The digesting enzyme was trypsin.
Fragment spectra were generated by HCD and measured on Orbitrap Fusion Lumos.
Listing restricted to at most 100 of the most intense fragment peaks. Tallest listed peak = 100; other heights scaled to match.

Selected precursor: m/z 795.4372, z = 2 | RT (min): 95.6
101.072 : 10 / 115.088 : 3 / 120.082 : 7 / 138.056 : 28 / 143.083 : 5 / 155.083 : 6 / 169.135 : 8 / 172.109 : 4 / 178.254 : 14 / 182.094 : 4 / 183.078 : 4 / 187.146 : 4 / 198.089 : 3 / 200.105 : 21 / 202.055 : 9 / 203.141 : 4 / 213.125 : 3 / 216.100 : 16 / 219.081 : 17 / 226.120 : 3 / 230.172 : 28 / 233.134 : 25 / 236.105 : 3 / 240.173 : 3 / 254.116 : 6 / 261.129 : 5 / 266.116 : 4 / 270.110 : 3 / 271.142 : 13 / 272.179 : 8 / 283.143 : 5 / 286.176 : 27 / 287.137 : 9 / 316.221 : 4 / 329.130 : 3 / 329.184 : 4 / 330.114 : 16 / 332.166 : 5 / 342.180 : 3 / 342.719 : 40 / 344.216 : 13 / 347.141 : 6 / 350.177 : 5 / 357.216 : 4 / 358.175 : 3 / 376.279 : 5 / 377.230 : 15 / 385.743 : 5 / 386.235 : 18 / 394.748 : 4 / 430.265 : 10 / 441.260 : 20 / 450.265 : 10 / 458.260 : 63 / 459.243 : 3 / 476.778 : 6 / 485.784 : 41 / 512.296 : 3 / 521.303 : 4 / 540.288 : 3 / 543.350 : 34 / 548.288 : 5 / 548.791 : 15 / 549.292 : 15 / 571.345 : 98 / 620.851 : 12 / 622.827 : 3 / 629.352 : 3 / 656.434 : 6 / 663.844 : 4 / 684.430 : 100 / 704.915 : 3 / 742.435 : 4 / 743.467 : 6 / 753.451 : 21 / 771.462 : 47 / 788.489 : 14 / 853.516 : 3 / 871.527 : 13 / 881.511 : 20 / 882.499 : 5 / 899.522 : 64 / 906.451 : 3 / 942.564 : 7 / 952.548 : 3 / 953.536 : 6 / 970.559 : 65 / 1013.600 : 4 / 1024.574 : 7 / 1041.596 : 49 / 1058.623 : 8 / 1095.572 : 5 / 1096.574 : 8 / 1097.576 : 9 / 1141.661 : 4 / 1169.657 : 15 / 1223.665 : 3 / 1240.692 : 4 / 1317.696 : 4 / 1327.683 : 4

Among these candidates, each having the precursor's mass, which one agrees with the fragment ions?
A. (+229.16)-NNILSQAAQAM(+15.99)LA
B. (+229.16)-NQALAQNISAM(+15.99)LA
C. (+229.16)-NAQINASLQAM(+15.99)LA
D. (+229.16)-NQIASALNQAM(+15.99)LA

The answer is A. Matched b and y ions by option: 13 for A, 5 for B, 6 for C and 6 for D.

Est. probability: 0.99
Annotation: imm Q 101.072, int(AA-CO) 115.088, int(AA) 143.083, int(QA-CO) 172.109, int(SQ-H2O) 198.089, int(QA) 200.105, y2 203.141, int(SQ) 216.100, int(AM(+15.99)) 219.081, cleaved tag 230.172, int(M(+15.99)L-CO) 233.134, int(M(+15.99)L) 261.129, int(QAA) 271.142, y3-CH4SO 286.176, int(SQA) 287.137, a1 316.221, int(LSQ) 329.184, y3-H2O 332.166, int(AAQA) 342.180, b1 344.216, int(QAM(+15.99)) 347.141, y3 350.177, y4-CH4SO 357.216, int(SQAA) 358.175, a2 430.265, b2 458.260, a3 543.350, b3 571.345, a4 656.434, b4 684.430, a5 743.467, b5-H2O 753.451, b5 771.462, a6 871.527, b6-H2O 881.511, b6-NH3 882.499, b6 899.522, y9 906.451, a7 942.564, b7-H2O 952.548, b7-NH3 953.536, b7 970.559, a8 1013.600, b8-NH3 1024.574, b8 1041.596, a9 1141.661, b9 1169.657, b10-NH3 1223.665, b10 1240.692